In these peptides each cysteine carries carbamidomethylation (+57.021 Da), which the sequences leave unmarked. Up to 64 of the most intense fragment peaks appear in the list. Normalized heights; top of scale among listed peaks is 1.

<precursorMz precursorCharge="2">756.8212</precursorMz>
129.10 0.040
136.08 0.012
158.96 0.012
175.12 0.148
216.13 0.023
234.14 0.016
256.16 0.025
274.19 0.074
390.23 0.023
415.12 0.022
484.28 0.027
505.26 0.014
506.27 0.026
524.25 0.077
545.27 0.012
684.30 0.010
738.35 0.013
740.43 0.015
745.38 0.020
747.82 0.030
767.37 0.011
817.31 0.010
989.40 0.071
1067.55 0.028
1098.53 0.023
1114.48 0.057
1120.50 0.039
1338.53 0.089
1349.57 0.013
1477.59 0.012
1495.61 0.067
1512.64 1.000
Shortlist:
1. YNDKYPADYADR and a sodium ion in place of a proton (+21.982 Da), position not fixed by the fragments | low
Peaks accounted for:
129.10 0.040 <?>
136.08 0.012 <imm Y>
158.96 0.012 <?>
175.12 0.148 <y1>
216.13 0.023 <?>
234.14 0.016 <?>
256.16 0.025 <?>
274.19 0.074 <?>
390.23 0.023 <?>
415.12 0.022 <?>
484.28 0.027 <?>
505.26 0.014 <?>
506.27 0.026 <?>
524.25 0.077 <y4>
545.27 0.012 <?>
684.30 0.010 <b5>
738.35 0.013 <?>
740.43 0.015 <?>
745.38 0.020 <?>
747.82 0.030 <parent-H2O 2+>
767.37 0.011 <?>
817.31 0.010 <?>
989.40 0.071 <b8>
1067.55 0.028 <?>
1098.53 0.023 <?>
1114.48 0.057 <?>
1120.50 0.039 <y9>
1338.53 0.089 <b11>
1349.57 0.013 <y11>
1477.59 0.012 <?>
1495.61 0.067 <?>
1512.64 1.000 <parent>

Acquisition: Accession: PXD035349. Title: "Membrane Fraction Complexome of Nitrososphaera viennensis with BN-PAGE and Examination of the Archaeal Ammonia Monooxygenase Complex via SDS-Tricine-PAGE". The biological source of the sample is Nitrososphaera viennensis EN76. Experimental condition: strain: EN76; material: membrane fraction; medium: freshwater medium with ammonium chloride and pyruvate; setting: continuous bioreactor culture; extract: n-dodecyl-beta-D-maltoside solubilised membrane proteins, gel bands. Cleavage enzyme: trypsin. These spectra were measured on Q Exactive HF. Fragment m/z values are singly charged equivalents where a charge could be assigned, and as recorded otherwise.